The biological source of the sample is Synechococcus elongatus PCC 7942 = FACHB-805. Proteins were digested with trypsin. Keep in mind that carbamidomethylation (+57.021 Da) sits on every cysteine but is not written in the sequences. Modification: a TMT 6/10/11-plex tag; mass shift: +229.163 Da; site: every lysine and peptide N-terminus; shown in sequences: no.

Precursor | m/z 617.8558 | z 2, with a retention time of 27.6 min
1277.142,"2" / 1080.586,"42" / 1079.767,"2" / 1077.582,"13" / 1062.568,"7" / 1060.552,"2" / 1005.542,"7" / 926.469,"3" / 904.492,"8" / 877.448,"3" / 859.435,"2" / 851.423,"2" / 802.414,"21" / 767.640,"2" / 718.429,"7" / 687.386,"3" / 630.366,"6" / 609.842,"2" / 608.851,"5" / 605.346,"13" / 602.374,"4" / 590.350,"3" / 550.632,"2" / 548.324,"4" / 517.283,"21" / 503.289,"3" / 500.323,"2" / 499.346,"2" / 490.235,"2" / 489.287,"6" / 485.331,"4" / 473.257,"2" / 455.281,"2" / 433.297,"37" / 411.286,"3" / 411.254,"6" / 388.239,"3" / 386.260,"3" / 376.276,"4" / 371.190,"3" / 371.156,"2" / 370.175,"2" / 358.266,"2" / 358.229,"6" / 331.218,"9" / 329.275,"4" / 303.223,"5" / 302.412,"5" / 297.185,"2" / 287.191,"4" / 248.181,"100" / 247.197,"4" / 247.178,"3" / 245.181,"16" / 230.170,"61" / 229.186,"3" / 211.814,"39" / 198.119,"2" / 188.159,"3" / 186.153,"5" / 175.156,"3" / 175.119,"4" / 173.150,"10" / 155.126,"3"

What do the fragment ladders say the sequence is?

The precursor, m/z 617.8558 with charge state 2+, has neutral mass 1233.697 Da.

Starting from water plus a proton (19.018), the y series reads from the C-terminus:
y1 376.276: +357.258 = K(+229.16)
y2 433.297: +57.021 = G
y3 548.324: +115.027 = D
y4 605.346: +57.022 = G
y5 718.429: +113.083 = L/I
y 904.492: +186.063 = a gap that fits W, or A + D, or E + G (order open)
End of the y ladder to MH+: 330.21 = T with the terminal +229.16

b ions: N-terminus first, starting mass one proton (1.007):
b1 331.218: +330.211 = T with the terminal +229.16
b2 388.239: +57.021 = G
b3 517.283: +129.044 = E
b4 630.366: +113.083 = L/I
b5 687.386: +57.020 = G
b6 802.414: +115.028 = D
b7 859.435: +57.021 = G
Step from the final b ion to the whole peptide (MH+ - H2O): 357.26 = K(+229.16)

With a calculated mass of 1233.697 Da, TGEIGDGK is the matched peptide. Telling L from I takes more than these masses.

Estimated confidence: 0.99
Assignments: {"230.170": "intact tag", "303.223": "a1", "331.218": "b1", "358.266": "y1-H2O", "376.276": "y1", "388.239": "b2", "433.297": "y2", "489.287": "a3", "517.283": "b3", "548.324": "y3", "602.374": "a4", "605.346": "y4", "608.851": "prec-H2O²⁺", "630.366": "b4", "687.386": "b5", "718.429": "y5", "802.414": "b6", "859.435": "b7", "904.492": "y7"}